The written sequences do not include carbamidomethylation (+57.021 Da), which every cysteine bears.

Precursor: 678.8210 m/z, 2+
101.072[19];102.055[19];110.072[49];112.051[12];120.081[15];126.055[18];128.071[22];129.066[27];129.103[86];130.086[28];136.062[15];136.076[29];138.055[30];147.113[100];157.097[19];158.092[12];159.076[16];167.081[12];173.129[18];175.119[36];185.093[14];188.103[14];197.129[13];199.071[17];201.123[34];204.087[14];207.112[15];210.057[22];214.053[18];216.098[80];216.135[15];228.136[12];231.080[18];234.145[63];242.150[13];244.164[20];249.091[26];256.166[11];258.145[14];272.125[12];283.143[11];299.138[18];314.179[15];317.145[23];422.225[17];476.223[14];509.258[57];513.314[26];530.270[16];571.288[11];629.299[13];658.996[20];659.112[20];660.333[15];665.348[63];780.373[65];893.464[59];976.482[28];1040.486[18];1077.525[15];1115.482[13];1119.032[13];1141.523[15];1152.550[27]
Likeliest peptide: TNTM[+15.9949]IDGVSSTSK, 99%
PTMs: oxidation on M4
Formula: C53H93N15O24S
Matched intensity: 49%
Bonds covered: 9 of 12
Protein: Na(+)/H(+) exchanger protein 2 (nhx-2, Q8T5S1)
Protein positions: 565-577
Protein's organism: Caenorhabditis elegans
Observed mass: 1355.627 Da
Residues whose order the peaks leave open: T1-N2, G7-V8, S10-T11
Fragment matches: 129.103 is y1-H2O; 130.086 is y1-NH3; 147.113 is y1; 157.097 is int(GV); 188.103 is a2; 199.071 is b2-NH3; 216.098 is b2; 216.135 is y2-H2O; 231.080 is int(TM[+15.9949]-H2O); 234.145 is y2; 249.091 is int(TM[+15.9949]); 272.125 is int(DGV); 299.138 is b3-H2O; 317.145 is b3; 422.225 is y4; 509.258 is y5; 665.348 is y7; 780.373 is y8; 893.464 is y9; 1040.486 is y10

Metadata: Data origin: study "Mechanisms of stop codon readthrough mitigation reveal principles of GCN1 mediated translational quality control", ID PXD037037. The study's record names Caenorhabditis elegans and Homo sapiens. Digested with trypsin. Fragmentation was carried out by HCD, with Q Exactive HF as the instrument.